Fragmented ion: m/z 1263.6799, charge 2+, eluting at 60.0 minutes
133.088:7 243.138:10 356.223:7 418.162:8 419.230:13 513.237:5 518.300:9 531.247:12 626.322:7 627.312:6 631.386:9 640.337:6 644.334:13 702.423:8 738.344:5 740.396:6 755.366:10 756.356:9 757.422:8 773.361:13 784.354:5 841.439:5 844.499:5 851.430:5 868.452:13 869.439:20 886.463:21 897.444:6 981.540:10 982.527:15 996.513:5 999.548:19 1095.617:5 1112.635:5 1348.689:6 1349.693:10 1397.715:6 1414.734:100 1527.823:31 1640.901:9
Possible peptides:
  ELISNTDLIIPNETEAAALVNASK [fairly high]
PTMs: none; Molecular formula: C109H184N28O40; Calculated mass: 2525.3225 Da; Precursor mass error: +9.0 ppm; Share of listed intensity explained: 74%; Protein: Ribokinase (rbsK, A0A9Q3SY32); Order not fixed by the main ion series: E1-L2, S4-L8, P11-E15, N21-K24
Peak annotations: 243.14: b2; 356.22: b3; 418.16: SNTD internal; 419.23: y4; 518.30: y5; 631.39: y6; 640.34: b6-H2O; 702.42: y7; 755.37: b7-H2O; 756.36: b7-NH3; 844.50: y9; 868.45: b8-H2O; 869.44: b8-NH3; 886.46: b8; 981.54: b9-H2O; 982.53: b9-NH3; 999.55: b9; 1095.62: b10-NH3; 1112.64: b10; 1397.72: y14-NH3; 1414.73: y14; 1527.82: y15; 1640.90: y16

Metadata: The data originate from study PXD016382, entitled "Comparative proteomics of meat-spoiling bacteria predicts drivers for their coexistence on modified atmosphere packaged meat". Experimental condition: material: bacterial cells; medium: meat simulation medium; time: exponential growth phase. The proteins were cleaved with trypsin. The mass spectrometer used was Q Exactive HF-X, with HCD as the fragmentation method.